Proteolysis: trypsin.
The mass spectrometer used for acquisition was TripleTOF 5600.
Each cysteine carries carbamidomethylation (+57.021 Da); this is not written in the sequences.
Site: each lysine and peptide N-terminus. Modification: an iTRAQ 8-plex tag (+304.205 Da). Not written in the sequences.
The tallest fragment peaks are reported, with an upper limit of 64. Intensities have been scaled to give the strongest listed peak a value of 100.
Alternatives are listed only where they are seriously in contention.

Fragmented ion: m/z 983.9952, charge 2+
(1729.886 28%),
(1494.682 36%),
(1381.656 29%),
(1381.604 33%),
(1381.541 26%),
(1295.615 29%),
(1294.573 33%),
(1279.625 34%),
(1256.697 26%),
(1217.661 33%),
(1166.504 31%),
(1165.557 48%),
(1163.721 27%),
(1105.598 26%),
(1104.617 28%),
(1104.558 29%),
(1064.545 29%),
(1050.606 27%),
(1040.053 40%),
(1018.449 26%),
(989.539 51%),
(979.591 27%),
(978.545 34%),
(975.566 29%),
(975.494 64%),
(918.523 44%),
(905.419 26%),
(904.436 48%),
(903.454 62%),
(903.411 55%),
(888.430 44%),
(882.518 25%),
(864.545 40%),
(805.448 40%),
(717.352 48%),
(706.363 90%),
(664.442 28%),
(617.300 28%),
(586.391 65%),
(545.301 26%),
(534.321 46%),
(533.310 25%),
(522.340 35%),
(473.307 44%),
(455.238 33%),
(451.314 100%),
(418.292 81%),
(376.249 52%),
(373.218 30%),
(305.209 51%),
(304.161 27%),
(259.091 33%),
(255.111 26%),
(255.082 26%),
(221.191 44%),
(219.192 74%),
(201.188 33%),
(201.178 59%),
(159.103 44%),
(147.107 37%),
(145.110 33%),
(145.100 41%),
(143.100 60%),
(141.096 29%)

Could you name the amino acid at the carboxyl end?
It is arginine (R).

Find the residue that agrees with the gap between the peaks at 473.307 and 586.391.
The peaks are 113.084 apart, matching leucine or isoleucine (L/I) with residue mass 113.084.

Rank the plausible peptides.
PAISEFDWGTGETPR
Match confidence: 99%

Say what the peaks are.
373.22	y3
717.35	y7
1018.45	y9
1294.57	y11
1381.60	y12
1494.68	y13
473.31	b2
586.39	b3
1064.55	b7
975.49	p-NH3++

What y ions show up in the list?
y3, y7, y9, y11, y12 and y13.

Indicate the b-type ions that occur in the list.
b2, b3 and b7.

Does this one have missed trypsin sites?
Zero missed sites.